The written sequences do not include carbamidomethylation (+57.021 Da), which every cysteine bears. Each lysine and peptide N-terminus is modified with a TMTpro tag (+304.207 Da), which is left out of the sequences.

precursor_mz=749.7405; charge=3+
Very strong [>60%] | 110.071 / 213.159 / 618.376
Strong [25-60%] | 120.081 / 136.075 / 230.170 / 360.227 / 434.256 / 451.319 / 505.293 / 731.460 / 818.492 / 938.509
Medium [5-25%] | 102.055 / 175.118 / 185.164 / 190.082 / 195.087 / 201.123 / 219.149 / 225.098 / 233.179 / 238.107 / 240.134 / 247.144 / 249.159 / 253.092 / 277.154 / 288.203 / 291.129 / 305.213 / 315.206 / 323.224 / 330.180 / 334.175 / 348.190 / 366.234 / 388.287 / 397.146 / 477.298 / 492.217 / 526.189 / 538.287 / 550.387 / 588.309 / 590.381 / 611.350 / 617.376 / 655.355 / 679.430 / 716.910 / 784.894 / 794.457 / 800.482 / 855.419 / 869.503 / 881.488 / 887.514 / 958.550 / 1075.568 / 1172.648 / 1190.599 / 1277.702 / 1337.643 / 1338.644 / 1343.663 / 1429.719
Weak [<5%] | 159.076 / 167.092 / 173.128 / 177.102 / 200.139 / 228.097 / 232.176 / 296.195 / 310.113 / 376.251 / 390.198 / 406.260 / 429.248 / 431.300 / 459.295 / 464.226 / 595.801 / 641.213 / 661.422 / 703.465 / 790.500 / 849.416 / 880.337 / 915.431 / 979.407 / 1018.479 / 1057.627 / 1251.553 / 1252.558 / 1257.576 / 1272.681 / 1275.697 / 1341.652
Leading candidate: EALLSS(-18.01)AVDHGSDEVK
Conf.: probable, 90%
Other contenders: nothing close
Modifications: dehydration on S6
Theoretical neutral mass: 2246.2040 Da
Error: -1.9 ppm
Explained intensity: 54%
Cleavages seen: 15 of 15
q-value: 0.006
From protein: T-complex protein 1 subunit beta (CCT2, P78371)
Species: Homo sapiens
Precursor neutral mass: 2246.200 Da
Labelled peaks:
y1 451.319
y2 550.387
y3 679.430
y4 794.457
y5 881.488
y6 938.509
y7 1075.568
y7 2+ 538.287
y8 1190.599
y8 2+ 595.801
y11 1429.719
b1 434.256
b2 505.293
b3 618.376
b4 731.460
b5 818.492
b6 887.514
b7 958.550
b8 1057.627
b9 1172.648
b10 2+ 655.355
b13 2+ 784.894
b14 2+ 849.416
y3-H2O 661.422
y10-NH3 1343.663
b5-H2O 800.482
b6-H2O 869.503
a1 406.260
a2 477.298
a3 590.381
a4 703.465
a5 790.500
int(HG-CO) 167.092
int(LS-CO) 173.128
int(HG) 195.087
int(LS) 201.123
int(DH-CO) 225.098
int(SS(-18.01)A) 228.097
int(S(-18.01)AV) 240.134
int(DH) 253.092
int(DHG) 310.113
int(DHGS) 397.146
immonium E 102.055
immonium H 110.071
intact tag 305.213

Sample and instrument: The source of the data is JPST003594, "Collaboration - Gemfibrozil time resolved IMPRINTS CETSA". Source organism: Homo sapiens. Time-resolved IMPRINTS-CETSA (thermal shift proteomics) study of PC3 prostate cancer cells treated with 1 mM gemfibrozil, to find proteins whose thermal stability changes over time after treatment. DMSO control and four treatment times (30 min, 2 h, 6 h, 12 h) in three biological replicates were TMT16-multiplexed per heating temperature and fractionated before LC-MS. The sample: strain: PC3; fraction: 7. Proteolysis was carried out with trypsin. Note that the data were acquired on Q Exactive with HCD fragmentation.